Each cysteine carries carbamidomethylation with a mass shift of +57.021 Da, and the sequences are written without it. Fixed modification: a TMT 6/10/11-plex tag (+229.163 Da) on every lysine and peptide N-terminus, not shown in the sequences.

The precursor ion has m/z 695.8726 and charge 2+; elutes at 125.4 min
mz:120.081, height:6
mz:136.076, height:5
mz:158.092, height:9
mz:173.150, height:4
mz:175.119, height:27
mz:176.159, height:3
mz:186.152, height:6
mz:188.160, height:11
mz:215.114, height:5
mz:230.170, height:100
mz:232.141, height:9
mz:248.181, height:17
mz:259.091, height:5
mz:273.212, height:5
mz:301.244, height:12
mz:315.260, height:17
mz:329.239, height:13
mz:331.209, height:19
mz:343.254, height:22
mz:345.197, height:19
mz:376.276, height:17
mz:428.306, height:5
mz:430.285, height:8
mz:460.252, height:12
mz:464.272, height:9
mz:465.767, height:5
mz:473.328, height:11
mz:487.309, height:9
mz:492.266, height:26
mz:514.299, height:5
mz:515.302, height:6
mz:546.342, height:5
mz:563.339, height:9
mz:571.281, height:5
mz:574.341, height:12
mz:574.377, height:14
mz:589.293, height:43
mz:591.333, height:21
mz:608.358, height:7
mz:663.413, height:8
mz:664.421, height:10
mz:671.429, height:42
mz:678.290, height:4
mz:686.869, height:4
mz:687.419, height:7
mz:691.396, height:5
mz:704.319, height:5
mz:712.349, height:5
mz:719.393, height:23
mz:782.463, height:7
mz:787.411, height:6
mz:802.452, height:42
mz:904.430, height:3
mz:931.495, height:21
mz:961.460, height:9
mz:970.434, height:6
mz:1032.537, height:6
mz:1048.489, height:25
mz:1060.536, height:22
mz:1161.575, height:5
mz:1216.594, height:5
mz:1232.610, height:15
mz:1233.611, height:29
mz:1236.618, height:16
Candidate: LSGSLDEEVGR [firm]
Mods: only the fixed ones
Theoretical neutral mass: 1389.7303 Da
Bonds covered: 10 of 10
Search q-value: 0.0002
Precursor neutral mass: 1389.731 Da
Order not fixed by the main ion series: none
Peaks accounted for: intact tag 230.170, y5 589.293, b6 802.452, y1 175.119, y10 1048.489, b1 343.254, b8 1060.536, b7 931.495, y3 331.209, a1 315.260, b4 574.341, y4 460.252, b3 487.309, y1-NH3 158.092, y9 961.460, y2 232.141, b2 430.285, b5 687.419, a8 1032.537, y2-NH3 215.114, a4 546.342, y5-H2O 571.281, y6 704.319, parent-H2O^2 686.869, y8 904.430

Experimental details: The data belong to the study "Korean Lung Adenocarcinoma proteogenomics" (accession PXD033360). Sample organism: Homo sapiens. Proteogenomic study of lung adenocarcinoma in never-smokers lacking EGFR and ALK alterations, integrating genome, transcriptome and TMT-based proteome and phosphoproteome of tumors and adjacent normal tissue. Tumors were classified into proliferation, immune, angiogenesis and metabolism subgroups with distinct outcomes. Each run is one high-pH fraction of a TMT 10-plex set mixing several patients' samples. Conditions of this sample: material: lung tissue; clinical group: never-smoker lung adenocarcinoma without EGFR or ALK alteration; extract: tryptic peptides, high-pH reversed-phase fraction, global proteome; fraction: 24. Protein cleavage by trypsin. Tandem mass spectra were obtained on Q Exactive by means of HCD fragmentation.